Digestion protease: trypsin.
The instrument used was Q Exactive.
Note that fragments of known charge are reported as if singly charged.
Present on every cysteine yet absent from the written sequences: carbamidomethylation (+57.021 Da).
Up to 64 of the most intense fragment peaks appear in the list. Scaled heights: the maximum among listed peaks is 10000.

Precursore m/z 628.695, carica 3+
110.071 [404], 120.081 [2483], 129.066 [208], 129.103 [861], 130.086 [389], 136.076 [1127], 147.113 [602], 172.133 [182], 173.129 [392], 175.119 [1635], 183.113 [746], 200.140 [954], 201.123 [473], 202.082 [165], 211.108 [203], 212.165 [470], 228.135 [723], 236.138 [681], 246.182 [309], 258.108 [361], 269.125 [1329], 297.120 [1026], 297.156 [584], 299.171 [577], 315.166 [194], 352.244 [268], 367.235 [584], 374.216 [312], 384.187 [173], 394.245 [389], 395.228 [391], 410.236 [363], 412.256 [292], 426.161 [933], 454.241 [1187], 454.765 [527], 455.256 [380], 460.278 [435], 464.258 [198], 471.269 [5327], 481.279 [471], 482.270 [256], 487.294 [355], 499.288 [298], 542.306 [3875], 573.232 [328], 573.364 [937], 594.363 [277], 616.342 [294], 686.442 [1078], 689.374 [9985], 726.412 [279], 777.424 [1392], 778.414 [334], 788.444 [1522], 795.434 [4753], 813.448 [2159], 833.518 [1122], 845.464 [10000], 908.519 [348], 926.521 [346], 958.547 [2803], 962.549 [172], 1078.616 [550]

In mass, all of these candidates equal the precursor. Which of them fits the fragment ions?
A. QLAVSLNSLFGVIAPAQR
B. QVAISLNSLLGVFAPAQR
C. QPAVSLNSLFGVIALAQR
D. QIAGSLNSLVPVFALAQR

Answer: B (QVAISLNSLLGVFAPAQR). b and y ions with a match: 11 for A, 15 for B, 4 for C and 3 for D.

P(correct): 0.99
Annotated peaks: 175.119 y(1), 374.216 y(3), 471.269 y(4), 236.138 y(4)^2, 542.306 y(5), 689.374 y(6), 788.444 y(7), 845.464 y(8), 958.547 y(9), 228.135 b(2), 299.171 b(3), 412.256 b(4), 499.288 b(5), 726.412 b(7), 813.448 b(8), 454.241 y(4)-NH3, 211.108 b(2)-NH3, 394.245 b(4)-H2O, 395.228 b(4)-NH3, 481.279 b(5)-H2O, 594.363 b(6)-H2O, 795.434 b(8)-H2O, 908.519 b(9)-H2O, 200.140 a(2), 173.129 internal IS-CO, 183.113 internal IS-H2O, 201.123 internal IS, 202.082 internal NS, 297.156 internal PAQ, 315.166 internal SLN, 120.081 Imm-F